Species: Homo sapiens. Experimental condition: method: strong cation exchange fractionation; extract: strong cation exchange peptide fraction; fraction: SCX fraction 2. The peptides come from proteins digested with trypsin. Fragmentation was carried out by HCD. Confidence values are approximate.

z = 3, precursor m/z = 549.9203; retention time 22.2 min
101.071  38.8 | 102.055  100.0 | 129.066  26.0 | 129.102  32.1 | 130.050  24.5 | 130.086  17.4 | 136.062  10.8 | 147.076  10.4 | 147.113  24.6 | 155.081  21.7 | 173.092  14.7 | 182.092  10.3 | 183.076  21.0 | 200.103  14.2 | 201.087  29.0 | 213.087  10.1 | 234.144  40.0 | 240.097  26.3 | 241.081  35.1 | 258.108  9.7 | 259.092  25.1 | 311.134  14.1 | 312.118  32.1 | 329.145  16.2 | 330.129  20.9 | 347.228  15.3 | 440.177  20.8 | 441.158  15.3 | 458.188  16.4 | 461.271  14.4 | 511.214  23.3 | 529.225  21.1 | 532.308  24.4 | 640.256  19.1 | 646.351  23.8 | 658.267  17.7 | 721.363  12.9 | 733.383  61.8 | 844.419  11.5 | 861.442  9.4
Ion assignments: 102.055 = immonium E, 733.383 = y(7), 234.144 = y(2), 101.071 = a(1), 241.081 = internal-EE-H2O, 312.118 = b(3)-NH3, 129.102 = y(1)-H2O, 201.087 = internal-AE, 240.097 = internal-EQ-H2O, 259.092 = internal-EE, 147.113 = y(1), 532.308 = y(5), 646.351 = y(6), 511.214 = b(5)-H2O, 529.225 = b(5), 183.076 = b(2)-NH3, 330.129 = internal-AEE, 440.177 = b(4)-H2O, 640.256 = b(6)-H2O, 658.267 = b(6), 130.086 = y(1)-NH3, 458.188 = b(4), 329.145 = b(3), 347.228 = y(3), 441.158 = b(4)-NH3, 173.092 = internal-AE-CO, 461.271 = y(4), 200.103 = b(2), 311.134 = b(3)-H2O, 844.419 = y(8)-NH3, 182.092 = b(2)-H2O, 258.108 = internal-EQ, 861.442 = y(8)
First choice: QAEEAEEQSNANLSK
Certainty: 0.99
Share of listed intensity explained: 88% | Protein match: Myosin-8 (MYH8, P13535) | Residues: 1884-1898 | Protein's organism: Homo sapiens | Stretches of unproven order: Q1-A2